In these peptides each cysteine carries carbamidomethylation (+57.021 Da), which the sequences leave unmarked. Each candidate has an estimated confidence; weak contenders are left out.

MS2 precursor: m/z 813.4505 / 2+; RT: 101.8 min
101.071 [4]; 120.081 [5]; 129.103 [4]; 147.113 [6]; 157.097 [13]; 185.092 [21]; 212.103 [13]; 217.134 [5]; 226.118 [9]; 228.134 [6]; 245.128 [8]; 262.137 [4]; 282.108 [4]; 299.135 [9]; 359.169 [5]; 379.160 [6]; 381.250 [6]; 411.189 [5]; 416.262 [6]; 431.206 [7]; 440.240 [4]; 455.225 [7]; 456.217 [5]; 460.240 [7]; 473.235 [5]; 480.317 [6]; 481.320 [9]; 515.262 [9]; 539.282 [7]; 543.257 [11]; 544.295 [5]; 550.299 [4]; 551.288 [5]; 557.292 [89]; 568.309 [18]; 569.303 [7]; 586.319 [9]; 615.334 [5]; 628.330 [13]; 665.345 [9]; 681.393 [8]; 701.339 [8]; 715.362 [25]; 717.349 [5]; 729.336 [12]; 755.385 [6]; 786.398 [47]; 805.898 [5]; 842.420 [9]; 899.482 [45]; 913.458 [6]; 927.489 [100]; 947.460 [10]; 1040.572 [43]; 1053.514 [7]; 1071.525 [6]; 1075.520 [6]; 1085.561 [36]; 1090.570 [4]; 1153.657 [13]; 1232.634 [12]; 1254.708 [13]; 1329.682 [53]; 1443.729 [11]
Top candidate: GSVQTIIPLGEN[Deamidated]GALR (prob. 85%) or something unlisted (prob. 15%)
Calculated mass: 1624.8784 Da; Mass error: +4.9 ppm; Matched intensity: 28%; Backbone bonds with an ion: 6 of 15; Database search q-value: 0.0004
Peak assignments:
mz,ion
101.071,Q immonium
226.118,b3-H2O
381.250,internal-IPLG
416.262,y4
455.225,b5-H2O
473.235,b5
568.309,b6-H2O
586.319,b6
681.393,b7-H2O
717.349,y7
927.489,y9
1040.572,y10
1153.657,y11
1254.708,y12

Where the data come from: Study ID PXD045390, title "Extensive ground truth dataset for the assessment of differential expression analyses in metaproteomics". The digest was prepared with trypsin. The instrument in this experiment was Orbitrap Exploris 480; ions were fragmented by HCD.